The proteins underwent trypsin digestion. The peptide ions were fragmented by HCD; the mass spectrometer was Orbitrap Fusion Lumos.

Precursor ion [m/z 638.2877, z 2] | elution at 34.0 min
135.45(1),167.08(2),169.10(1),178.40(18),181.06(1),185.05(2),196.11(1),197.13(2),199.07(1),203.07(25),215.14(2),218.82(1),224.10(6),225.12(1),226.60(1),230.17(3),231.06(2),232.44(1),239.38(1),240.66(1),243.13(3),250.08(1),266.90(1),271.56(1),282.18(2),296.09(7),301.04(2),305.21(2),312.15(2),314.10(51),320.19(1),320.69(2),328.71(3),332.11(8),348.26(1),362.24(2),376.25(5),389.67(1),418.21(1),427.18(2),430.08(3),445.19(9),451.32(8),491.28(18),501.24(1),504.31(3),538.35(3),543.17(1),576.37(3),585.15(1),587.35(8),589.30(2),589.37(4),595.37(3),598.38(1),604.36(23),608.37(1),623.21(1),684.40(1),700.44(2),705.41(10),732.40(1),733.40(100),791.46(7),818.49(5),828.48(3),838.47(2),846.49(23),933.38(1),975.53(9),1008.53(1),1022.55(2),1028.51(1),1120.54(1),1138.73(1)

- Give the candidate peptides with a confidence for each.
  1. (tmtpro)-GEIEIES(ph)D | 99%

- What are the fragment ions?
  203.07 → y2-H3PO4
215.14 → int EI-CO
225.12 → int EI-H2O
243.13 → int EI
301.04 → y2
305.21 → cleaved tag
332.11 → y3-H3PO4
362.24 → b1
430.08 → y3
445.19 → y4-H3PO4
491.28 → b2
543.17 → y4
576.37 → a3
589.30 → parent-H3PO4++
604.36 → b3
705.41 → a4
733.40 → b4
818.49 → a5
828.48 → b5-H2O
846.49 → b5
975.53 → b6